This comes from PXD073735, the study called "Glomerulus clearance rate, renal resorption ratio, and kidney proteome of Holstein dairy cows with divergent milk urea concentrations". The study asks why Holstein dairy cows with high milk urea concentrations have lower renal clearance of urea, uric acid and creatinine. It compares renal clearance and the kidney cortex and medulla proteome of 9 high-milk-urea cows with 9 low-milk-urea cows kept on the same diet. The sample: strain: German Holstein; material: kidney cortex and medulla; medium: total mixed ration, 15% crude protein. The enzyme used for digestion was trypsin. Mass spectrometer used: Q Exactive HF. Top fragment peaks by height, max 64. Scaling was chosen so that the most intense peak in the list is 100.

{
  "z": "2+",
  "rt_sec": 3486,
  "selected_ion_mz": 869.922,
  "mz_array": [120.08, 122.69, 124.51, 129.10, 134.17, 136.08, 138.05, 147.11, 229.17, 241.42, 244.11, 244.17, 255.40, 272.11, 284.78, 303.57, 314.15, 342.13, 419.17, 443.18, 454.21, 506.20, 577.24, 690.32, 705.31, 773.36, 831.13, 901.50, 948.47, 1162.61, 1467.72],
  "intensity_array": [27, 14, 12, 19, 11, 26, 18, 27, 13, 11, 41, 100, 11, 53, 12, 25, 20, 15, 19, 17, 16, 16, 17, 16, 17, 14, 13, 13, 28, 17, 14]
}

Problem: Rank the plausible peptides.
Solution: PC[Propionamide]FSALTPDETYVPK
ID confidence: firm, 99%

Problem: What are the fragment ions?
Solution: 120.08 -> immonium F; 129.10 -> y1-18; 136.08 -> immonium Y; 147.11 -> y1; 244.11 -> a2; 244.17 -> y2; 272.11 -> b2; 342.13 -> internal PDE; 419.17 -> b3; 506.20 -> b4; 577.24 -> b5; 690.32 -> b6; 773.36 -> b7-18; 948.47 -> y8; 1162.61 -> y10; 1467.72 -> y13

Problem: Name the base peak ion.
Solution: The m/z 244.17 peak is y2, meaning the last 2 residues (PK), charge 1+.

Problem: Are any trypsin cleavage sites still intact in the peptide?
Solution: No site was missed.

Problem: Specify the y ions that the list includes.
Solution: y1, y2, y8, y10 and y13.

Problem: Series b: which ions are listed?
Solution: b2, b3, b4, b5 and b6.